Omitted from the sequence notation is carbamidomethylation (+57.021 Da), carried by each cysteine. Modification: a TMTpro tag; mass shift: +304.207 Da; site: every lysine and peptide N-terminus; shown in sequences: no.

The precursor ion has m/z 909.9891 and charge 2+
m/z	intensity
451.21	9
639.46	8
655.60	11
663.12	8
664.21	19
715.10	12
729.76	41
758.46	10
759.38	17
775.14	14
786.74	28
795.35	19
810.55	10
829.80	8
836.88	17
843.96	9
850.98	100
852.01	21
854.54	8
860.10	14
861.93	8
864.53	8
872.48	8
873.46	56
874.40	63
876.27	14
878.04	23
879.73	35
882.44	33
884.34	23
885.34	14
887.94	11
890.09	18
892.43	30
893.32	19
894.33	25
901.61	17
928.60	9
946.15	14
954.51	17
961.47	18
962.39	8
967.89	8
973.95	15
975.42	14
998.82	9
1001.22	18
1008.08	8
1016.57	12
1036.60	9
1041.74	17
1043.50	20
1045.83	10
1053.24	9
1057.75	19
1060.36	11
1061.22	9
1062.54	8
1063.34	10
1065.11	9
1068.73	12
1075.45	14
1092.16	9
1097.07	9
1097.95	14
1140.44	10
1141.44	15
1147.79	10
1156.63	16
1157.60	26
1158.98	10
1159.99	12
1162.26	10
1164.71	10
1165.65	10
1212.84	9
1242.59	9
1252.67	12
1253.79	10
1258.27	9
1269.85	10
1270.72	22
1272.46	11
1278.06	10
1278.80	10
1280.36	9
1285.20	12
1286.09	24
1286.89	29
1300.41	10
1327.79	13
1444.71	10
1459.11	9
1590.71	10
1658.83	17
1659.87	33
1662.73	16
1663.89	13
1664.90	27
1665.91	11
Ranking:
1) AERPDGLILGMGGQT (confidence 99%)
Monoisotopic mass: 1817.9630 Da; Explained intensity: 11%; Cleavages seen: 5 of 14; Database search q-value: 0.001; From protein: Carbamoyl-phosphate synthase [ammonia], mitochondrial (Cps1, Q8C196); Position in protein: 498-512; Observed mass: 1817.964 Da; Cleavage: one end was not made by the enzyme; Stretches of unproven order: A1-P4, G6-I8, G10-M11, G12-T15
Peak labels: y(7) (663.12), b(11)^2 (729.76), b(4) (758.46), b(5) (873.46), b(7) or y(11)-18 (1043.50), b(8) (1156.63), b(9)-17 (1252.67), b(9)-17 iso1 (1253.79), b(9) (1269.85)

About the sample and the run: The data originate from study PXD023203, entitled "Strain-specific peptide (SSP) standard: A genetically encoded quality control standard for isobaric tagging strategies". Taxon: Mus musculus. Conditions of this sample: material: liver; mixed channels: liver from 8 mouse strains (129S1/SvImJ, A/J, C57BL/6J, CAST/EiJ, NOD/ShiLtJ, NZO/HlLtJ, PWK/PhJ, WSB/EiJ). Protease for the digest: trypsin. MS/MS on Orbitrap Eclipse, fragmentation by CID. The fragment scans are low resolution (about ±0.5 m/z).